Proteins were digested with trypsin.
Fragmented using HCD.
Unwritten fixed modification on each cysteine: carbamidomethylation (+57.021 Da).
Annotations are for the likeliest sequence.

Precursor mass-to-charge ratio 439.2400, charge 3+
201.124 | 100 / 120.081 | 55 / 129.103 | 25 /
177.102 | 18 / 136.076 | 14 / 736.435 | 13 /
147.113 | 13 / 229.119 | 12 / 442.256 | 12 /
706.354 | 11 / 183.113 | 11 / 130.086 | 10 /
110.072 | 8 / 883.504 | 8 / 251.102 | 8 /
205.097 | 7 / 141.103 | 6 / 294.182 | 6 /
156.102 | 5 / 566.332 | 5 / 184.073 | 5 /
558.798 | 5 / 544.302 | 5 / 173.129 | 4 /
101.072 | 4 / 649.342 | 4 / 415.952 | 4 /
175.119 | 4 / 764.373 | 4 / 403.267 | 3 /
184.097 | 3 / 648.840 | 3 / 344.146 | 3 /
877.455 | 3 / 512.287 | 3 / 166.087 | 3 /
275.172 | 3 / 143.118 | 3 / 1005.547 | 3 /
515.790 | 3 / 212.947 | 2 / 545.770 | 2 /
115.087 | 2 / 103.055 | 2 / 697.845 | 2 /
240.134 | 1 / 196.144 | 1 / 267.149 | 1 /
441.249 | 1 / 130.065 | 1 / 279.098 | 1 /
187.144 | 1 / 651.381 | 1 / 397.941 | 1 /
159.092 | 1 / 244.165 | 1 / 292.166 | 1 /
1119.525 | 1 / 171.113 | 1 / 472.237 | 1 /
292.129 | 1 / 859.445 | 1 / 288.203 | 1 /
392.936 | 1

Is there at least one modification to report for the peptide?
None.

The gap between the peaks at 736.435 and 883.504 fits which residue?
The gap is 147.069, which matches phenylalanine (F), residue mass 147.068.

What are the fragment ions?
147.113: y1, 275.172: y3, 403.267: y4, 566.332: y5, 736.435: y7, 883.504: y8, 442.256: y8²⁺, 515.790: y9²⁺, 544.302: y10²⁺, 229.119: b2, 129.103: y1-H2O, 130.086: y1-NH3, 201.124: a2, 143.118: LG-CO internal, 171.113: LG internal, 177.102: GF-CO internal, 205.097: GF internal, 292.166: YK internal, 120.081: imm F, 136.076: imm Y

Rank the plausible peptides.
* DLGFFGIYKGAK 0.99